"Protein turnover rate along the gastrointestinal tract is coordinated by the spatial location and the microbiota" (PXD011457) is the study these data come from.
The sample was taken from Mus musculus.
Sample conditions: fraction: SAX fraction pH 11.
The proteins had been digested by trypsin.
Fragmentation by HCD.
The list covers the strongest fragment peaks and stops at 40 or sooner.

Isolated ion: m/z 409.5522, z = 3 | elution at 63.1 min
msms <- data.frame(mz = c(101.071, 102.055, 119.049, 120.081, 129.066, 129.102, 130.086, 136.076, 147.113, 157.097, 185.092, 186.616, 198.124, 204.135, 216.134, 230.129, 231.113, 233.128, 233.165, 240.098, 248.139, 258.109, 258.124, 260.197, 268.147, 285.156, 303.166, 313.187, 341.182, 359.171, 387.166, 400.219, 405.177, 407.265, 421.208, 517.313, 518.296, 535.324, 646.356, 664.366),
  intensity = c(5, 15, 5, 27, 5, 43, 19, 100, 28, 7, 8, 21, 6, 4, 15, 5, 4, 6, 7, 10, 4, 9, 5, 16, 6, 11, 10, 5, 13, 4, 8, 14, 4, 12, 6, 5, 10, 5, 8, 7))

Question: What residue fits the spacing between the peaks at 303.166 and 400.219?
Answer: The spacing of 97.053 matches proline (P), whose residue mass is 97.053.

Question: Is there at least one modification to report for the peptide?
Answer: Modifications to report: none.

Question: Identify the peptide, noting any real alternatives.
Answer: SKSPYEQFLK
Conf.: confident, 99%
Next best: none

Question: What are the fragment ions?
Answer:
mz,ion
147.113,y1+ +K
260.197,y2+ +L
407.265,y3+ +F
204.135,y3++
535.324,y4+ +Q
664.366,y5+ +E
216.134,b2+ +SK
303.166,b3+ +S
400.219,b4+ +P
129.102,y1-H2O+
130.086,y1-NH3+
517.313,y4-H2O+
518.296,y4-NH3+
646.356,y5-H2O+
198.124,b2-H2O+
285.156,b3-H2O+
157.097,internal-SP-CO
185.092,internal-SP
240.098,internal-EQ-H2O
258.109,internal-EQ
313.187,internal-KSP
387.166,internal-EQF-H2O
405.177,internal-EQF
101.071,Imm-Q
102.055,Imm-E
120.081,Imm-F
136.076,Imm-Y

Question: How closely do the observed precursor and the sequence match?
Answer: That is an error of +0.4 ppm, since the calculated m/z is 409.5520.

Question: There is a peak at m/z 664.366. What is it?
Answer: m/z 664.366 = y5+; the last 5 residues (EQFLK), charge 1+.

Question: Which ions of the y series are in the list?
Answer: y1, y2, y3, y4 and y5.

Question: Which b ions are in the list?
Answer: b2, b3 and b4.